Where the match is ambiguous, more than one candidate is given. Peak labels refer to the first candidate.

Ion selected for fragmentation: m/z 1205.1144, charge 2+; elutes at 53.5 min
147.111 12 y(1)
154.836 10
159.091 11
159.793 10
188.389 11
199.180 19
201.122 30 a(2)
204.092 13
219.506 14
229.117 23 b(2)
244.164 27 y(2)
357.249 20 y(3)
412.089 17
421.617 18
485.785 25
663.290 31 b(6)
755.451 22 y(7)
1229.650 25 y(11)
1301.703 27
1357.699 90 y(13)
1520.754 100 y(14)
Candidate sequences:
  DLETGFLLYGAMLDDIGIDLPK (90%)
Modifications: none
Calculated mass: 2408.2185 Da
Precursor mass error: -1.8 ppm
Cleavages seen: 9 of 21
Observed mass: 2408.214 Da
Order not shown by the fragments: D1-L2, E3-F6, G10-A11, M12-D15, I16-D19

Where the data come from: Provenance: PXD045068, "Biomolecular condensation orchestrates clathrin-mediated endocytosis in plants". The sample derives from Arabidopsis thaliana. The study asks how the disordered TPLATE complex subunits AtEH1 and AtEH2 drive biomolecular condensation during clathrin-mediated endocytosis in plants. Proximity labelling with AtEH1 fused to TurboID in Arabidopsis cell suspension cultures identified proximal proteins, compared against a large set of TurboID experiments with unrelated baits. Sample details: strain: PSB-D; material: cell suspension culture. Enzyme used for proteolysis: trypsin. Acquired on Q Exactive.